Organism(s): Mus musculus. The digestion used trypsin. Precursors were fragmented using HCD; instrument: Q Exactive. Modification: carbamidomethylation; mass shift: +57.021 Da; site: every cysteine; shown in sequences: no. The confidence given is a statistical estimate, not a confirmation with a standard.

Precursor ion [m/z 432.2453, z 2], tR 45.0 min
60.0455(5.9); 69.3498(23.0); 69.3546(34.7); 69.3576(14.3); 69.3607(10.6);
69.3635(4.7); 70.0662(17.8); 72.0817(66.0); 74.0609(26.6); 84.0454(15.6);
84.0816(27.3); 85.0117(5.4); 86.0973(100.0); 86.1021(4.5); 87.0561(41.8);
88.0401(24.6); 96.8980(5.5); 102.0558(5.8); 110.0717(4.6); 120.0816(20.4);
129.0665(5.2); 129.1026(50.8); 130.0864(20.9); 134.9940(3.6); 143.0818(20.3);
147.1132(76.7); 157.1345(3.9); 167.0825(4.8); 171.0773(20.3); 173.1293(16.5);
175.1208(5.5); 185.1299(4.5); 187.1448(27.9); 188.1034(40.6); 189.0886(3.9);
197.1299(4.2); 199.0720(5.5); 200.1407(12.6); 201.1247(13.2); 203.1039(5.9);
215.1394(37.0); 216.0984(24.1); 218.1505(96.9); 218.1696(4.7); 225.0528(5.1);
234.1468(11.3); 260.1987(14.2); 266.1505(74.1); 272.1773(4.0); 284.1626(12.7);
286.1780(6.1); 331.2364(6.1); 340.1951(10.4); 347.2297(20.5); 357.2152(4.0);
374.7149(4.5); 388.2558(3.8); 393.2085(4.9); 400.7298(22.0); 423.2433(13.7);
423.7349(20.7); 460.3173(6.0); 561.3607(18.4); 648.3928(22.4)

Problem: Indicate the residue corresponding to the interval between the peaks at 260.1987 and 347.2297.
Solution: The gap comes to 87.0310. The residue that fits is serine (S), residue mass 87.0320.

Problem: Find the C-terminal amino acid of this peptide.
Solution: K (lysine).

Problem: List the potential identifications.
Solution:
1. NTSTLSLK | 99%

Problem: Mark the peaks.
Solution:
ion	m/z
y1	147.1132
y2	260.1987
y3	347.2297
y4	460.3173
y5	561.3607
y6	648.3928
b2	216.0984
y1-H2O	129.1026
y1-NH3	130.0864
y5-H2O++	272.1773
b2-NH3	199.0720
a1	87.0561
a2	188.1034
precursor-H2O++	423.2433
precursor-NH3++	423.7349
imm. S	60.0455
imm. T	74.0609
imm. K-NH3	84.0816
imm. L/I	86.0973

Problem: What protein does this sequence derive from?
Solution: TLC domain-containing protein 2 (Tlcd2, Q8VC26), residues 249 to 256.

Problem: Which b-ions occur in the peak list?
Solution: b2.

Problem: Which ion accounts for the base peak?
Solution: The signal at m/z 86.0973 corresponds to imm. L/I, namely the immonium ion of leucine or isoleucine.